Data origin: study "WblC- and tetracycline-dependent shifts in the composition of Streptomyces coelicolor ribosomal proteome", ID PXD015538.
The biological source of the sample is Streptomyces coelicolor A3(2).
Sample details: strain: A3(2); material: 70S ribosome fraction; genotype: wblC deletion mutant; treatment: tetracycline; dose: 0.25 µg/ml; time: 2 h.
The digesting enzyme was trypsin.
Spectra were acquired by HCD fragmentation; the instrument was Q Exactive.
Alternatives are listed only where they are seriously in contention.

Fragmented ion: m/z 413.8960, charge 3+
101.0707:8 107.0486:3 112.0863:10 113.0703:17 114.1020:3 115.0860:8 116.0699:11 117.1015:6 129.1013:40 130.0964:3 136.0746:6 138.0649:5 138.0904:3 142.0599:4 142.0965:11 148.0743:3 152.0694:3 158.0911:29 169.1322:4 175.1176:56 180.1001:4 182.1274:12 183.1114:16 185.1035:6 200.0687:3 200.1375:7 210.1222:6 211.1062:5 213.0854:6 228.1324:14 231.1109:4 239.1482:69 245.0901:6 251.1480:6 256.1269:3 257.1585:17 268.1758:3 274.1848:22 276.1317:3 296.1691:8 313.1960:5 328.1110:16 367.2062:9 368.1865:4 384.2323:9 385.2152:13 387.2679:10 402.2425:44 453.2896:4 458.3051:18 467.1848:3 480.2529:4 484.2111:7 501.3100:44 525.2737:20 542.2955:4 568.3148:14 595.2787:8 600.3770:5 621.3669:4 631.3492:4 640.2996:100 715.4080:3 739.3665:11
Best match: [Carbamidomethyl]-VRPDDVVQVR
Match probability: 90%
Runners-up: none close
Modifications: carbamidomethylation on the N-terminus
Theoretical neutral mass: 1238.6731 Da
Error: -5.6 ppm
Matched intensity: 61%
Bonds covered: 8 of 9
Protein: Small ribosomal subunit protein uS4 (rpsD, Q9KXP5)
Protein's organism: Streptomyces coelicolor
Neutral mass: 1238.666 Da
Peak labels:
imm. Q: 101.07
imm. R-NH3: 112.09
a1: 129.10
y1-NH3: 158.09
y1: 175.12
VQ-CO internal: 200.14
PD internal: 213.09
VQ internal: 228.13
y2-NH3: 257.16
y2: 274.18
b2-NH3: 296.17
b2: 313.20
PDD internal: 328.11
y3-H2O: 384.23
y3-NH3: 385.22
y3: 402.24
RPDD internal: 484.21
y4: 501.31
b4: 525.27
y9++: 542.30
y5: 600.38
b5: 640.30
y6: 715.41
b6: 739.37